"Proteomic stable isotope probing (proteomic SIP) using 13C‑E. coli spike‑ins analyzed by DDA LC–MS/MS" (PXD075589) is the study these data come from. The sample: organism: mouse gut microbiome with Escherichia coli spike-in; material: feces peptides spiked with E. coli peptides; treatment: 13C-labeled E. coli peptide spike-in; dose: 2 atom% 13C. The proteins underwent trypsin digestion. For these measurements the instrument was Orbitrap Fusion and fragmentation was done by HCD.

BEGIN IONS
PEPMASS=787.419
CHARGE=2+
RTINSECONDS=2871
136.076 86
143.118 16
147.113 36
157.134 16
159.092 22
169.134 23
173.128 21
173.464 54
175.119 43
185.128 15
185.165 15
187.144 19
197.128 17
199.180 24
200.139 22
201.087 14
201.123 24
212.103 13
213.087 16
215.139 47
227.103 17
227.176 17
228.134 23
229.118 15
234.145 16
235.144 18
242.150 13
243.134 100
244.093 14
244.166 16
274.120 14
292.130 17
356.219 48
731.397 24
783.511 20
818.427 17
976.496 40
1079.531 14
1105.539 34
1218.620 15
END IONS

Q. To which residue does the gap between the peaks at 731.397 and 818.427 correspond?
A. Gap: 87.030 | Match: serine (S) | Residue mass: 87.032

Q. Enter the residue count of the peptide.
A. Peptide length = 15 residues.

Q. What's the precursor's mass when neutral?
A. A neutral mass of 1572.823 Da follows from (m/z − 1.00728) × 2.

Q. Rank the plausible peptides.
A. IELLEGTSPESAISK
Estimated probability: 99%

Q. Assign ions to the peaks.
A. 147.11 y1; 234.15 y2; 731.40 y7; 818.43 y8; 976.50 y10; 1105.54 y11; 1218.62 y12; 243.13 b2; 356.22 b3; 215.14 a2

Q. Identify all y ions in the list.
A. y1, y2, y7, y8, y10, y11 and y12.

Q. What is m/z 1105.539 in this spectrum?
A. Ion y11 is the peak at m/z 1105.539: the last 11 residues (EGTSPESAISK), charge 1+.